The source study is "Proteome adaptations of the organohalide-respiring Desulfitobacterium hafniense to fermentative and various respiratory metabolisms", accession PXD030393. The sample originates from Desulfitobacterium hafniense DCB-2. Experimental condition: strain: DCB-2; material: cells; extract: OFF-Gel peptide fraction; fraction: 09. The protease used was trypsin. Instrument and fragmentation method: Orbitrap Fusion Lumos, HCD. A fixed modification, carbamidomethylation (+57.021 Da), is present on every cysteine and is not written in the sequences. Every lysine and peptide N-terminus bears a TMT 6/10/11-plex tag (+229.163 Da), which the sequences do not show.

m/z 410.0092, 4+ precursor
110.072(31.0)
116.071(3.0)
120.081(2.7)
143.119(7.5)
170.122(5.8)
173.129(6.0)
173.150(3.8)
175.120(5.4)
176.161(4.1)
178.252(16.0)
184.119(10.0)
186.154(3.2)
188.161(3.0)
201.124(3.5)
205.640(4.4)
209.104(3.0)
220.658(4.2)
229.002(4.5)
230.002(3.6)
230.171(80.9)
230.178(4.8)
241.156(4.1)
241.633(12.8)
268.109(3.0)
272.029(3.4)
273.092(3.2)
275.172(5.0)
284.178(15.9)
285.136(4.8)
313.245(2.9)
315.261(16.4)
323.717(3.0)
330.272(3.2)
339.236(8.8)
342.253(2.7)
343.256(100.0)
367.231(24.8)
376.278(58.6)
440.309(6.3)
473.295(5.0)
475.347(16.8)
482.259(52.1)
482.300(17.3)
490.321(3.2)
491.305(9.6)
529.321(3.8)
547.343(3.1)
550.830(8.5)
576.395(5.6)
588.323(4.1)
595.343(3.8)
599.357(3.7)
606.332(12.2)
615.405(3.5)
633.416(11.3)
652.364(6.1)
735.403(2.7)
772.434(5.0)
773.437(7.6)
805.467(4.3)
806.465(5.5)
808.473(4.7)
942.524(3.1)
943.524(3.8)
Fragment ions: {"376.278": "y1", "491.305": "y2", "606.332": "y3", "482.300": "y4++", "550.830": "y5++", "599.357": "y6++", "343.256": "b1", "440.309": "b2", "473.295": "y2-H2O", "588.323": "y3-H2O", "315.261": "a1", "110.072": "Imm-H", "230.171": "whole tag"}
Interpretation: IPPHKDDK
Reliability: high, 99%
Modifications: only the fixed ones | Formula: C66[13C]12H128N15[15N]3O19 | Error: +9.8 ppm | Backbone bonds with an ion: 7 of 7 | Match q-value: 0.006 | Protein: Spermatogenesis-associated protein 20-like TRX domain-containing protein (Dhaf_3335, B8G2K3) | Position in protein: 425-432 | Protein's organism: Desulfitobacterium hafniense | Observed mass: 1636.008 Da | Residues the ladder does not order: none